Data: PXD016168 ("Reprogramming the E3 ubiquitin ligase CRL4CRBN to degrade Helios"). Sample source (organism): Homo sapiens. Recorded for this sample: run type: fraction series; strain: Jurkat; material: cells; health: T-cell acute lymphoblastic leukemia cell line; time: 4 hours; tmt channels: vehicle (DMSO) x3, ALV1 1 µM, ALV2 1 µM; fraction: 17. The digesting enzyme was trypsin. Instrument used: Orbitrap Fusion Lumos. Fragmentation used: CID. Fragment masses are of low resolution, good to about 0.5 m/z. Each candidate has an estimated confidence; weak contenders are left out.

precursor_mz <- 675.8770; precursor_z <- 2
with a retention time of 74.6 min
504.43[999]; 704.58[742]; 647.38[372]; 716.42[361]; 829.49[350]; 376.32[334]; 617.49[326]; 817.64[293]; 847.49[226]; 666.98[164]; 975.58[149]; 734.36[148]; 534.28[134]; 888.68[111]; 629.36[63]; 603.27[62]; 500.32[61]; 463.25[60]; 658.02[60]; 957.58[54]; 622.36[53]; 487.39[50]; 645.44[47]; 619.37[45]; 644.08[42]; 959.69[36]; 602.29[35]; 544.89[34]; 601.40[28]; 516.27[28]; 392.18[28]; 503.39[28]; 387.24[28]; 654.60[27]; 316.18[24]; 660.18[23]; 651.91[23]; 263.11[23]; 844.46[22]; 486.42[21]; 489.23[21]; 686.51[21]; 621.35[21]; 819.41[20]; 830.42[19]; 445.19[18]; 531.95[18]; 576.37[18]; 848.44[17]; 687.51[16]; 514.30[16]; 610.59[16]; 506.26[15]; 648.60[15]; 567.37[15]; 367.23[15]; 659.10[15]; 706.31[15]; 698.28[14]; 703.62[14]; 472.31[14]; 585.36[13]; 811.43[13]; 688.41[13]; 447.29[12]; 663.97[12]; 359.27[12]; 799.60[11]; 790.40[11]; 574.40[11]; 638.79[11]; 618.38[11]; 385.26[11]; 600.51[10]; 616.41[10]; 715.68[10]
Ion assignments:
376.32 → y1
504.43 → y2
617.49 → y3
704.58 → y4
817.64 → y5
888.68 → y6
959.69 → y7
544.89 → y8^2
263.11 → b2
392.18 → b3
463.25 → b4
534.28 → b5
647.38 → b6
734.36 → b7
847.49 → b8
975.58 → b9
486.42 → y2-H2O
487.39 → y2-NH3
686.51 → y4-H2O
516.27 → b5-H2O
629.36 → b6-H2O
716.42 → b7-H2O
829.49 → b8-H2O
957.58 → b9-H2O
619.37 → a6
666.98 → precursor-H2O^2
618.38 → y3 iso1
830.42 → b8-H2O iso1
848.44 → b8 iso1
Sequence: FDEAALSIQK(+229.16) 99%
Mods: a TMT 6/10/11-plex tag on K10
Monoisotopic mass: 1349.7394 Da
Explained intensity: 84%
Backbone bonds with an ion: 8 of 9
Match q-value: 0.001
Protein match: Gamma-soluble NSF attachment protein (NAPG, Q99747)
Taxon: Homo sapiens
Precursor neutral mass: 1349.739 Da
Residues whose order the peaks leave open: F1-D2